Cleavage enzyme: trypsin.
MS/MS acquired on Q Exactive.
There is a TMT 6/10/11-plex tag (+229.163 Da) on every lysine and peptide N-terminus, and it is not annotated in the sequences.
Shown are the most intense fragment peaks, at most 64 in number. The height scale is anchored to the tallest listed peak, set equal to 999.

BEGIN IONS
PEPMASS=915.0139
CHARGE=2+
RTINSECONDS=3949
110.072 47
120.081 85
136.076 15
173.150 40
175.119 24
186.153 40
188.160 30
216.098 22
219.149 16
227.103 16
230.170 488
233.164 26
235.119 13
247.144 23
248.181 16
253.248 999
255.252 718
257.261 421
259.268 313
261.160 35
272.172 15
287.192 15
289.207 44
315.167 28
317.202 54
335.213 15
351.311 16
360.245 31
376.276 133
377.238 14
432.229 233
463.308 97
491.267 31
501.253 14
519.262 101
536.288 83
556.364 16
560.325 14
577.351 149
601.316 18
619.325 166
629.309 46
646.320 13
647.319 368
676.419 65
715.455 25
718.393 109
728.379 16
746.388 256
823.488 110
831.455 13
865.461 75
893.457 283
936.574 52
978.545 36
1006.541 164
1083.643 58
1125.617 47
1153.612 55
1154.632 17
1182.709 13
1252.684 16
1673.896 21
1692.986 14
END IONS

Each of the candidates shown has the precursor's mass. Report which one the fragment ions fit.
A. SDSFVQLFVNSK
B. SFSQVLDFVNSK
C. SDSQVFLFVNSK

Best fit: C

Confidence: confident, 99%
Explained peaks: y1 = 376.276, y2 = 463.308, y3 = 577.351, y4 = 676.419, y5 = 823.488, y6 = 936.574, y7 = 1083.643, y8 = 1182.709, b1 = 317.202, b2 = 432.229, b3 = 519.262, b4 = 647.319, b5 = 746.388, b6 = 893.457, b7 = 1006.541, b8 = 1153.612, b9 = 1252.684, y3-NH3 = 560.325, b3-H2O = 501.253, b4-H2O = 629.309, b5-H2O = 728.379, a1 = 289.207, a3 = 491.267, a4 = 619.325, a5 = 718.393, a6 = 865.461, a7 = 978.545, a8 = 1125.617, internal-SQV = 315.167, imm F = 120.081, tag ion = 230.170